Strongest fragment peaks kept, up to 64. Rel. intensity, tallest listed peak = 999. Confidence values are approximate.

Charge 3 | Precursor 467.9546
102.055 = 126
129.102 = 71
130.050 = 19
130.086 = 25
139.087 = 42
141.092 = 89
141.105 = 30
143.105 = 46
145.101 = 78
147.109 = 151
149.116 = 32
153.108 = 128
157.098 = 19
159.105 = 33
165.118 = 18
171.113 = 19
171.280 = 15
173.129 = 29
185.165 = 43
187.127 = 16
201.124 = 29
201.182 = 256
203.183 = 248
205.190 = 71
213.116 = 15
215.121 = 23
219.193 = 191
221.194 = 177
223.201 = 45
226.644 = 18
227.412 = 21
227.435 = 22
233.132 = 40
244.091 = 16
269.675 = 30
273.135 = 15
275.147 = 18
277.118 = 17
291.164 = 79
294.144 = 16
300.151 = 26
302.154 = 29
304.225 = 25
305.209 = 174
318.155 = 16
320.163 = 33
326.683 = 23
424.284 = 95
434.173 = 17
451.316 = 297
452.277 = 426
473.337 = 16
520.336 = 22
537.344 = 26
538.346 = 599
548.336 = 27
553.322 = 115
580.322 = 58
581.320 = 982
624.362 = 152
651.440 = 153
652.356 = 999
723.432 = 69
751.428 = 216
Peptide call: (itraq8)-FEAVLSK(itraq8)
Confidence: 0.99
Modified residues: an iTRAQ 8-plex tag on the N-terminus and an iTRAQ 8-plex tag on K7
Calculated monoisotopic mass: 1400.8489 Da
Mass error: -4.9 ppm
Intensity explained: 65%
Backbone bonds with an ion: 6 of 6
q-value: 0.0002
Observed mass: 1400.842 Da
Residues whose order the peaks leave open: none
Fragment annotation: 652.356 = b3 | 581.320 = b2 | 538.346 = y2 | 452.277 = b1 | 451.316 = y1 | 751.428 = b4 | 305.209 = tag ion | 651.440 = y3 | 624.362 = a3 | 102.055 = immonium E | 553.322 = a2 | 424.284 = a1 | 723.432 = a4 | 269.675 = y2++ | 300.151 = internal-EAV | 520.336 = y2-H2O | 171.113 = internal-AV

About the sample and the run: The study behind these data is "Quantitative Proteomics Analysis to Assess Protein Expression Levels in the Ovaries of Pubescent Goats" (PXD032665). This one is from Capra hircus. Experimental condition: strain: Anhui white goat; material: ovary; itraq mix: prepubertal and pubertal ovaries. The digest was prepared with trypsin. MS instrument: Q Exactive HF.